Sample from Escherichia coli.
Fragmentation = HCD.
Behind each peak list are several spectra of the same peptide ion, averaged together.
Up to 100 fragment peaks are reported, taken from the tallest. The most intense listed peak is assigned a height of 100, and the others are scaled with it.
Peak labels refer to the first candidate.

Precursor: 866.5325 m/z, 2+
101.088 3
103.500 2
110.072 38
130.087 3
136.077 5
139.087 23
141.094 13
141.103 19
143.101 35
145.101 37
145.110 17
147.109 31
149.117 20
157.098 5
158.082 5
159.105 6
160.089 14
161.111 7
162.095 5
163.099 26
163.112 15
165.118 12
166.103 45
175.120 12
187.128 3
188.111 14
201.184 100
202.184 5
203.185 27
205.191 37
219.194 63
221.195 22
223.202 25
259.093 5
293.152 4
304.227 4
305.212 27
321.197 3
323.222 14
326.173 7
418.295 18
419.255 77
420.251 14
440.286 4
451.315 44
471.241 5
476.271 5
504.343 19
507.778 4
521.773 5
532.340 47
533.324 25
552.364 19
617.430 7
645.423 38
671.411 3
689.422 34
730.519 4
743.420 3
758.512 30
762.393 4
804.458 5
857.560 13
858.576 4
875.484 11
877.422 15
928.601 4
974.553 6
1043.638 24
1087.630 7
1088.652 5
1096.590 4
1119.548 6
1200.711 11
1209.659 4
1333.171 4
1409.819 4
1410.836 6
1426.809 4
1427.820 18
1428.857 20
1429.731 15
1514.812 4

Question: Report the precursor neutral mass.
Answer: 1731.050 Da [(m/z − 1.00728) × 2].

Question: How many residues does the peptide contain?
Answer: Residue count: 10.

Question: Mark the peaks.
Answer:
- 110.072: H immonium
- 305.212: intact tag
- 419.255: b(1)
- 420.251: b(1) M+1
- 451.315: y(1)
- 504.343: a(2)
- 532.340: b(2)
- 552.364: y(2)
- 617.430: a(3)
- 645.423: b(3)
- 671.411: y(3)-H2O
- 689.422: y(3)
- 730.519: a(4)
- 758.512: b(4)
- 804.458: y(4)
- 857.560: b(5)
- 858.576: b(5) M+1
- 875.484: y(5)
- 928.601: b(6)
- 974.553: y(6)
- 1043.638: b(7)
- 1087.630: y(7)
- 1200.711: y(8)

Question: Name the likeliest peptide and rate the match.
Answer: (+304.21)-NILLVADHTK(+304.21) [0.99]

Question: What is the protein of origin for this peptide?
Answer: HTH-type transcriptional repressor CsqR (csqR, P32144), residues 206 to 215.

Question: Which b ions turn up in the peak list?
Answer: b1, b2, b3, b4, b5, b6 and b7.

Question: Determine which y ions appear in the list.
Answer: y1, y2, y3, y4, y5, y6, y7 and y8.

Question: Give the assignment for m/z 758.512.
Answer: The peak at m/z 758.512 is the ion b(4), which here means the first 4 residues (NILL), charge 1+.